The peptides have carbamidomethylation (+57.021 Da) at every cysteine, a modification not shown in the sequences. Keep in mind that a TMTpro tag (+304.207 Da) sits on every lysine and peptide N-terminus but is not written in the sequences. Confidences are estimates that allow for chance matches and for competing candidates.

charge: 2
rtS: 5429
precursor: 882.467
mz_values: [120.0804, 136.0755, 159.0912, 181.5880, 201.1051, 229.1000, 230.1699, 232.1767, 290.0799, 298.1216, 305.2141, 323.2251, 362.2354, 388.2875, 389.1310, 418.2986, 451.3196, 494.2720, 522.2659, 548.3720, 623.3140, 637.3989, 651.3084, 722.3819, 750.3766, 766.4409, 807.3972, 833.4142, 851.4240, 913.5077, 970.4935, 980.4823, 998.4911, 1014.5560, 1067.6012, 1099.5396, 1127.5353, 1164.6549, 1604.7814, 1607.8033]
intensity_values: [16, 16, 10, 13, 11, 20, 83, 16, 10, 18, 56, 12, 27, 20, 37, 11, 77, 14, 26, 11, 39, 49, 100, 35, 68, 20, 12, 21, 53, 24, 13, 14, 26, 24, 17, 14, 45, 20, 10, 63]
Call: GCEVTFEWK, 99%
Theoretical neutral mass: 1762.9209 Da | Share of listed intensity explained: 67% | Backbone bonds with an ion: 8 of 8 | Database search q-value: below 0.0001 | From protein: Cation-independent mannose-6-phosphate receptor (Igf2r, Q07113) | Protein positions: 1967-1975 | Protein's organism: Mus musculus | Measured neutral mass: 1762.919 Da | Order not fixed by the main ion series: none
Explained peaks:
651.3084 b3
451.3196 y1
750.3766 b4
305.2141 whole tag
851.4240 b5
637.3989 y2
1127.5353 b7
623.3140 a3
722.3819 a4
362.2354 b1
998.4911 b6
522.2659 b2
1014.5560 y5
913.5077 y4
833.4142 b5-H2O
766.4409 y3
120.0804 immonium F
1099.5396 a7
494.2720 a2
980.4823 b6-H2O
970.4935 a6
290.0799 int(CE)
159.0912 immonium W

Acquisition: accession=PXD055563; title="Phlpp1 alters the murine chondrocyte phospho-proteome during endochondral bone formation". The sample derives from Mus musculus. Conditions of this sample: material: chondrocytes; extract: total protein (unenriched); fraction: 05. Digestion of the proteins employed trypsin. Analysis was carried out on Orbitrap Fusion Lumos.